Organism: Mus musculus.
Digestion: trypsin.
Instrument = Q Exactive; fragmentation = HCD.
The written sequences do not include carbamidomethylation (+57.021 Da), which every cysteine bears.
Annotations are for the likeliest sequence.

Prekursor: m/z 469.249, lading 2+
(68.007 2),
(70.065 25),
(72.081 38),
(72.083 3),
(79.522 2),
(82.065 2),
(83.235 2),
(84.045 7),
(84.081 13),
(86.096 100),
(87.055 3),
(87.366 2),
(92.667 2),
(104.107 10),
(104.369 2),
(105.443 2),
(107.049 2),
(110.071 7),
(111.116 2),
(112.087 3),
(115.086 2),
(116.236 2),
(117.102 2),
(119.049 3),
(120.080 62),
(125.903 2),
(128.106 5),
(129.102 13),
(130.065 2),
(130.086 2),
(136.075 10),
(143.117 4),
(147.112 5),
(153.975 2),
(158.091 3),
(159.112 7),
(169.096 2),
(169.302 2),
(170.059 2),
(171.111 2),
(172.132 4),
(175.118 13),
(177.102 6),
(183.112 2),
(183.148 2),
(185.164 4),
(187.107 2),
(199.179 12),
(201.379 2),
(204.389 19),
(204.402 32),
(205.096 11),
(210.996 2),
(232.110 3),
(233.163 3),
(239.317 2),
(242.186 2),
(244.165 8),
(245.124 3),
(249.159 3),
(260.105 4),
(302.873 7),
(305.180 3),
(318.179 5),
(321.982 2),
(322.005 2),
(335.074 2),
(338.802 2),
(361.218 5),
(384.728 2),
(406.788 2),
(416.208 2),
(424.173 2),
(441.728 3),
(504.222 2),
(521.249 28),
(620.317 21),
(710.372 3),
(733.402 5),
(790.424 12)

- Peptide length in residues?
  8 residues.

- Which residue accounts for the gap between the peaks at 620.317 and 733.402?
  The gap amounts to 113.085; the matching residue is leucine or isoleucine (L/I) at residue mass 113.084.

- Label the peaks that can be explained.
  175.118	y1
361.218	y3
521.249	y4
620.317	y5
733.402	y6
790.424	y7
205.096	b2
318.179	b3
158.091	y1-NH3
245.124	y2-NH3
504.222	y4-NH3
177.102	a2
143.117	GL-CO internal
159.112	VS-CO internal
169.096	VS-H2O internal
171.111	GL internal
187.107	VS internal
232.110	VC-CO internal
260.105	VC internal
72.081	imm V
86.096	imm L/I
112.087	imm R-NH3
120.080	imm F

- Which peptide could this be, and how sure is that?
  FGLVCVSR
Reliability: very high, 99%

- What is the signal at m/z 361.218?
  The ion y3 gives the peak at m/z 361.218; it corresponds to the last 3 residues (VSR), charge 1+.

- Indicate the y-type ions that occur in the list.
  y1, y3, y4, y5, y6 and y7.

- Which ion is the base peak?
  m/z 86.096, ion imm L/I, the immonium ion of leucine or isoleucine.